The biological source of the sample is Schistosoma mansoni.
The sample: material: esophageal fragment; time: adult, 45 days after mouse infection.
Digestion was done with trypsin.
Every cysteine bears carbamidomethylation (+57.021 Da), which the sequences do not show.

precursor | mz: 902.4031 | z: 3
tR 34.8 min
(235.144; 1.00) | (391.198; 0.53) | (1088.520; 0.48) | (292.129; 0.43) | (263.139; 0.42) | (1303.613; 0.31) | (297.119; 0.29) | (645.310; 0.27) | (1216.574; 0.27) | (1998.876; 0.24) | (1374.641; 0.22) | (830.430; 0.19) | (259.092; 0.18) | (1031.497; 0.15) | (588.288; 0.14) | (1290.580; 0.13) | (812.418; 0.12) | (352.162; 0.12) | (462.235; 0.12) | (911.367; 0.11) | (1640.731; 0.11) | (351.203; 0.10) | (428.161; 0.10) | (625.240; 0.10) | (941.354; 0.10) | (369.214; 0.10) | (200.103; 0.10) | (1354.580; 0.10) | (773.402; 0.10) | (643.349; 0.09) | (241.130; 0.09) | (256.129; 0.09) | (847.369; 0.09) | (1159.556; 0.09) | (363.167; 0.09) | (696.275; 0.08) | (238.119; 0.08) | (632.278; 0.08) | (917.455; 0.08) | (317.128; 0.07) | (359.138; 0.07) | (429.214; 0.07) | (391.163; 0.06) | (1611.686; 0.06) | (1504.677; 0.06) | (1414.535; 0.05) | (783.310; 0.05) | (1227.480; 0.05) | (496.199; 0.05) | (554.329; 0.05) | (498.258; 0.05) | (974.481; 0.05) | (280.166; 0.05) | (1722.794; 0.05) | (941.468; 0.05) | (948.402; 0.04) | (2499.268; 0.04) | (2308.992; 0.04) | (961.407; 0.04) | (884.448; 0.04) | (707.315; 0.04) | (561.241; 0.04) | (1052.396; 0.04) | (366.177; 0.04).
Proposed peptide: VYQAGGMP(ox)GGMHEASGAGGGSGKGPTIEE
Match confidence: favoured
Could also be: VYQAGGMPGGM(ox)HEASGAGGGSGKGPTIEE - outside chance
The site of the modification is ambiguous.
Labelled peaks, taking the likeliest candidate:
  200.103 int QA
  235.144 a2
  238.119 int GPT-H2O
  256.129 int GPT
  259.092 y2-H2O
  263.139 b2
  292.129 int YQ
  317.128 int AGGM
  359.138 int GGMP(ox)
  363.167 int YQA
  369.214 int GPTI
  391.198 b3
  462.235 b4
  496.199 int P(ox)GGMH
  588.288 y5
  625.240 int P(ox)GGMHE
  645.310 y6
  707.315 b7
  773.402 y7
  812.418 y8-H2O
  830.430 y8
  917.455 y9
  974.481 y10
  1031.497 y11
  1088.520 y12
  1159.556 y13
  1216.574 y14
  1303.613 y15
  1374.641 y16
  1640.731 y18
  1998.876 y22